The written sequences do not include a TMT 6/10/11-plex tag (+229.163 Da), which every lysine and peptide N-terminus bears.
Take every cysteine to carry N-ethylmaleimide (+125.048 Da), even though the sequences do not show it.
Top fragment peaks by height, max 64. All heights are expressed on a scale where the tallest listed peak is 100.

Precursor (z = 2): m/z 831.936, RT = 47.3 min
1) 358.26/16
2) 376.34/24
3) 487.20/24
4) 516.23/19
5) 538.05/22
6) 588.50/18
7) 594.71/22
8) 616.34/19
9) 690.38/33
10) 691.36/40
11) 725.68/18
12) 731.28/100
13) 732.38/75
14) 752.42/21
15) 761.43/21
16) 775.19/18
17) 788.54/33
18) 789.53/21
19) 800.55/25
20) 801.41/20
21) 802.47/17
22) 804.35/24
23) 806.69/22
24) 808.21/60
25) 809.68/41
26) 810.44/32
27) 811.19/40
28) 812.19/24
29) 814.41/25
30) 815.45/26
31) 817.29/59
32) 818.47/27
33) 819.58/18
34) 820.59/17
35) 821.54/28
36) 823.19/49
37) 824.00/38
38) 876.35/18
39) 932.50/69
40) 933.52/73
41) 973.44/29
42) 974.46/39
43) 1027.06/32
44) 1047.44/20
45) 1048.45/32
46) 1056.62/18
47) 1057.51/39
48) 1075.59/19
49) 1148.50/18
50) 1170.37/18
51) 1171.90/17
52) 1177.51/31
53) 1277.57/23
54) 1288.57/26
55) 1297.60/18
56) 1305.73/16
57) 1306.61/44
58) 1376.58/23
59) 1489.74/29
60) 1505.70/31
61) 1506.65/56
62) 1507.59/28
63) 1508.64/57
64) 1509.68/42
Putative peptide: QEEDLETMAVLR (very strong, 99%)
Calculated mass: 1661.8497 Da
Explained intensity: 21%
Bonds covered: 5 of 11
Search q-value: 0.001
Taxon: Mus musculus
Measured neutral mass: 1661.857 Da
Labelled peaks:
690.38 → y6
932.50 → y8 +LE
1047.44 → y9 +D
1305.73 → y11 +EE
358.26 → b1 +Q
487.20 → b2 +E
616.34 → b3 +E
731.28 → b4 +D
973.44 → b6 +LE
1288.57 → y11-NH3
1056.62 → b7-H2O
823.19 → precursor-H2O²⁺

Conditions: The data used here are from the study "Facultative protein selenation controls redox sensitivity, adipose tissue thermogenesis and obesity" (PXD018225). The sample was obtained from Mus musculus. The digest was prepared with trypsin. Fragment spectra were generated by CID and measured on LTQ Orbitrap Velos. Fragments were measured at unit resolution, so match them within 0.5 m/z.